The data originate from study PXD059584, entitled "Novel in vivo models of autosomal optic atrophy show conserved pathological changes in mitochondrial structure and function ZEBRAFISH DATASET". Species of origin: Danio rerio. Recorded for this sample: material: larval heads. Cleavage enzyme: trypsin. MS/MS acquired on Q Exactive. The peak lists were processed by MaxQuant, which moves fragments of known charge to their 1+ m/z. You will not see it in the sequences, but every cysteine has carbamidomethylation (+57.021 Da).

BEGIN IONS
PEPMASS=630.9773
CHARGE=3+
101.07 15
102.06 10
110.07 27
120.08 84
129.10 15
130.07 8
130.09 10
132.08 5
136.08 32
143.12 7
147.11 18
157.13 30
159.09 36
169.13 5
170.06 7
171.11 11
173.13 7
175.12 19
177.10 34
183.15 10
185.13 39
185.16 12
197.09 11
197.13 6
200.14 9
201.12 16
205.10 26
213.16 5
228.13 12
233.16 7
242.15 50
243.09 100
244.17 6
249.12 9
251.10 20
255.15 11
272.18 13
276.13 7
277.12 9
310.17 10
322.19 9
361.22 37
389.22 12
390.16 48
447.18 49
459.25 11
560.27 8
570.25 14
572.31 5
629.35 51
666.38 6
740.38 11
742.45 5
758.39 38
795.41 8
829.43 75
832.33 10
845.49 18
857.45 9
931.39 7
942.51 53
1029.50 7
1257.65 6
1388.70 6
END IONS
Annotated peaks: y1 at 175.12; y2 at 322.19; y3 at 459.25; y5 at 629.35; y6 at 758.39; y7 at 829.43; y8 at 942.51; y11 at 1257.65; y12 at 1388.70; b2 at 171.11; b3 at 228.13; y6-H2O at 740.38; b8-H2O at 832.33; b9-H2O at 931.39; a2 at 143.12; a3 at 200.14; immonium Q at 101.07; immonium E at 102.06; immonium H at 110.07; immonium F at 120.08
ID: IGGM[Oxidation]QMDTVLAEGLHFR (leaning); else IGGMQM[Oxidation]DTVLAEGLHFR (doubtful)
Same sequence; the site is what is uncertain.
Source protein: Prohibitin-2a isoform X1 (phb2a, A0AC58GFD7); Organism: Danio rerio